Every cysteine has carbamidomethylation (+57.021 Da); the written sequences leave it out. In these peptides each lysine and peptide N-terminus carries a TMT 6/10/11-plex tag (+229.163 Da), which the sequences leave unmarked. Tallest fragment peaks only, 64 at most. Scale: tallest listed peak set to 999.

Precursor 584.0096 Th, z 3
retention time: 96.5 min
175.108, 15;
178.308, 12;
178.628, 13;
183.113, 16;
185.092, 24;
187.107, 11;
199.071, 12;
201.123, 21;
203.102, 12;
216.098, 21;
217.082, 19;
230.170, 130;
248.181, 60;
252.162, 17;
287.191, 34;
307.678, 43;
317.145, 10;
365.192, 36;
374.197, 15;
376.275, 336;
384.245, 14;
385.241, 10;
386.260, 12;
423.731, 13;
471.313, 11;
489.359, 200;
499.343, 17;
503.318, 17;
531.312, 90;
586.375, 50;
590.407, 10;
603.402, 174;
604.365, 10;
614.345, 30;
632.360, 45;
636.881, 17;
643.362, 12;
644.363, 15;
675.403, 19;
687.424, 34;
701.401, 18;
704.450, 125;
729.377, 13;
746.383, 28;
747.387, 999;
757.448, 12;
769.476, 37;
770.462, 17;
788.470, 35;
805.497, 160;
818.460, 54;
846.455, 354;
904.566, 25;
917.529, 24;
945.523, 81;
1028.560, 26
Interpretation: GPFTDVVTTNLK
Assignment confidence: high
Could also be: n/a
Elemental formula: C74[13C]8H134N16[15N]2O23; Monoisotopic mass: 1749.0078 Da; Precursor mass error: -0.5 ppm; Intensity explained: 88%; Bonds covered: 11 of 11; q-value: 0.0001; Observed mass: 1749.007 Da; Residues whose order the peaks leave open: none
Assignments: 376.275 -> y_1+, 489.359 -> y_2+, 603.402 -> y_3+, 704.450 -> y_4+, 805.497 -> y_5+, 904.566 -> y_6+, 287.191 -> b_1+, 384.245 -> b_2+, 531.312 -> b_3+, 632.360 -> b_4+, 747.387 -> b_5+, 846.455 -> b_6+, 945.523 -> b_7+, 586.375 -> y_3-NH3+, 687.424 -> y_4-NH3+, 788.470 -> y_5-NH3+, 614.345 -> b_4-H2O+, 729.377 -> b_5-H2O+, 1028.560 -> b_8-H2O+, 503.318 -> a_3+, 604.365 -> a_4+, 818.460 -> a_6+, 917.529 -> a_7+, 175.108 -> TT-CO internal, 183.113 -> VT-H2O internal, 185.092 -> TT-H2O internal, 199.071 -> TD-H2O internal, 201.123 -> VT internal, 203.102 -> TT internal, 216.098 -> TN internal, 217.082 -> TD internal, 317.145 -> TTN internal, 230.170 -> tag ion

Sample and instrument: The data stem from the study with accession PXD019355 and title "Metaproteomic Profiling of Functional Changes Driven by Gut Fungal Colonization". Sample organism: Mus musculus. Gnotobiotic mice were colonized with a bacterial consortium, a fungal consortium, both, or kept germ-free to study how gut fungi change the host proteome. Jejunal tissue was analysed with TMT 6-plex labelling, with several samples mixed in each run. Sample details: material: jejunal tissue. Enzyme used for proteolysis: trypsin. MS/MS on Orbitrap Fusion Lumos, fragmentation by HCD.